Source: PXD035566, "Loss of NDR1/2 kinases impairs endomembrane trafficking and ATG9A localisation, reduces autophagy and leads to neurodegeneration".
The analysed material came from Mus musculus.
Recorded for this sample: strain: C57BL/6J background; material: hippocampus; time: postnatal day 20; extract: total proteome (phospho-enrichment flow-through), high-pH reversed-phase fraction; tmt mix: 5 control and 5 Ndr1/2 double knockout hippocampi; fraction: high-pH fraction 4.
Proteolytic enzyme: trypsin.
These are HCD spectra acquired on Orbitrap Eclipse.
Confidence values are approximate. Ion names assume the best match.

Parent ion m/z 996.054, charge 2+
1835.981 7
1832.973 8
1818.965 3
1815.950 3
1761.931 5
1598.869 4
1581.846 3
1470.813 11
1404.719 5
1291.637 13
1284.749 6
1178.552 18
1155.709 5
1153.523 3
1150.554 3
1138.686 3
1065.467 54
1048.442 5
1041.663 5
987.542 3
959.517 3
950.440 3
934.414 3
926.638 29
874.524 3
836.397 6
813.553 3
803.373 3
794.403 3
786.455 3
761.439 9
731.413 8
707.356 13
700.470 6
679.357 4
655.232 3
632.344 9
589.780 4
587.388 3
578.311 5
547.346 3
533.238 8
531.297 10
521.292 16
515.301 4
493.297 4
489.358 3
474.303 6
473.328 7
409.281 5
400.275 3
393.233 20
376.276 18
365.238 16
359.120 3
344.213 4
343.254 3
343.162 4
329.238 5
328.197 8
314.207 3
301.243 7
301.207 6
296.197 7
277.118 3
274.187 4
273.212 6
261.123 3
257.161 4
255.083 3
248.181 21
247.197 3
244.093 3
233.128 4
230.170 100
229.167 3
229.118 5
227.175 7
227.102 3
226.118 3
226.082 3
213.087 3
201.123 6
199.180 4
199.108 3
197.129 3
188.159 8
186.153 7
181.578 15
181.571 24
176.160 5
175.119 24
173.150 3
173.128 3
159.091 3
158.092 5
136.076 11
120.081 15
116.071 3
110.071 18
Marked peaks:
- y1 +R, 175.12
- y2 +V, 274.19
- y4 +SL, 474.30
- y5 +L, 587.39
- y6 +L, 700.47
- y7 +I, 813.55
- y8 +I, 926.64
- y9 +D, 1041.66
- y10 +N, 1155.71
- y11 +E, 1284.75
- y13 +GE, 1470.81
- y14 +Q, 1598.87
- b1 +[TMT6plex]-Y, 393.23
- b2 +Q, 521.29
- b3 +G, 578.31
- b4 +E, 707.36
- b5 +E, 836.40
- b6 +N, 950.44
- b7 +D, 1065.47
- b8 +I, 1178.55
- b9 +I, 1291.64
- b10 +L, 1404.72
- y1-NH3, 158.09
- y2-NH3, 257.16
- y10-NH3, 1138.69
- y14-NH3, 1581.85
- b7-NH3, 1048.44
- a1, 365.24
- a2, 493.30
- a4, 679.36
- a8, 1150.55
- p-NH3 2+, 987.54
- internal LLS-H2O, 296.20
- internal LLS, 314.21
- internal NDI, 343.16
- internal END, 359.12
- Imm-Y, 136.08
- cleaved tag, 230.17
Rank 1: [TMT6plex]-YQGEENDIILLSLVR
Match confidence: 0.99
Modifications: a TMT 6/10/11-plex tag on the N-terminus
Molecular formula: C86[13C]4H148N21[15N]O28
Theoretical neutral mass: 1990.0938 Da
Intensity explained: 54%
Protein: NFX1-type zinc finger-containing protein 1 (Znfx1, Q8R151)
Protein positions: 1180-1194
Species: Mus musculus
Precursor neutral mass: 1990.093 Da
Residues whose order the peaks leave open: S12-L13